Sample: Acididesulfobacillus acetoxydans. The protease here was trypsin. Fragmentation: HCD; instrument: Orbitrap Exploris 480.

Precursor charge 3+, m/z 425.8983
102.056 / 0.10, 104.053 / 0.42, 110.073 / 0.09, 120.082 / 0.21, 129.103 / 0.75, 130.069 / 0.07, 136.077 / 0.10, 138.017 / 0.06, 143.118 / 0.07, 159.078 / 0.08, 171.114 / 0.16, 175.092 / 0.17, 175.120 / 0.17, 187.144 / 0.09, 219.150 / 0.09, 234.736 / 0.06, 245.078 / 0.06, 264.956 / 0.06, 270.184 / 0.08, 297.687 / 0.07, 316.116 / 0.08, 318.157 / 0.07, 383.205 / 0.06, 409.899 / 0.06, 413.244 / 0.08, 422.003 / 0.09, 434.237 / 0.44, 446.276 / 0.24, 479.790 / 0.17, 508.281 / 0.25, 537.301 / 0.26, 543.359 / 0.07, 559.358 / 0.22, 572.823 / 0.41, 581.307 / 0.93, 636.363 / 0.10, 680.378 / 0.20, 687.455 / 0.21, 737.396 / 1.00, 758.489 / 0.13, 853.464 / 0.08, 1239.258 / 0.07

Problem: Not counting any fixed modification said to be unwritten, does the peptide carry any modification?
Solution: Negative.

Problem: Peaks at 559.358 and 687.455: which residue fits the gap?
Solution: Spacing 128.097 -> lysine (K), residue mass 128.095.

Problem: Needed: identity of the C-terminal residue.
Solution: That is arginine (R).

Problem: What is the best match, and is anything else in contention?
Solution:
- MADEAAKLTGLR | 0.99

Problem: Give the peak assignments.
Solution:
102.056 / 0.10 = imm E, 104.053 / 0.42 = imm M, 110.073 / 0.09 = n/a, 120.082 / 0.21 = n/a, 129.103 / 0.75 = n/a, 130.069 / 0.07 = n/a, 136.077 / 0.10 = n/a, 138.017 / 0.06 = n/a, 143.118 / 0.07 = n/a, 159.078 / 0.08 = n/a, 171.114 / 0.16 = n/a, 175.092 / 0.17 = a2, 175.120 / 0.17 = y1, 187.144 / 0.09 = n/a, 219.150 / 0.09 = n/a, 234.736 / 0.06 = n/a, 245.078 / 0.06 = n/a, 264.956 / 0.06 = n/a, 270.184 / 0.08 = n/a, 297.687 / 0.07 = n/a, 316.116 / 0.08 = int ADE, 318.157 / 0.07 = n/a, 383.205 / 0.06 = n/a, 409.899 / 0.06 = n/a, 413.244 / 0.08 = n/a, 422.003 / 0.09 = n/a, 434.237 / 0.44 = n/a, 446.276 / 0.24 = y4, 479.790 / 0.17 = y9^2, 508.281 / 0.25 = n/a, 537.301 / 0.26 = y10^2, 543.359 / 0.07 = n/a, 559.358 / 0.22 = y5, 572.823 / 0.41 = y11^2, 581.307 / 0.93 = n/a, 636.363 / 0.10 = n/a, 680.378 / 0.20 = n/a, 687.455 / 0.21 = y6, 737.396 / 1.00 = n/a, 758.489 / 0.13 = y7, 853.464 / 0.08 = n/a, 1239.258 / 0.07 = n/a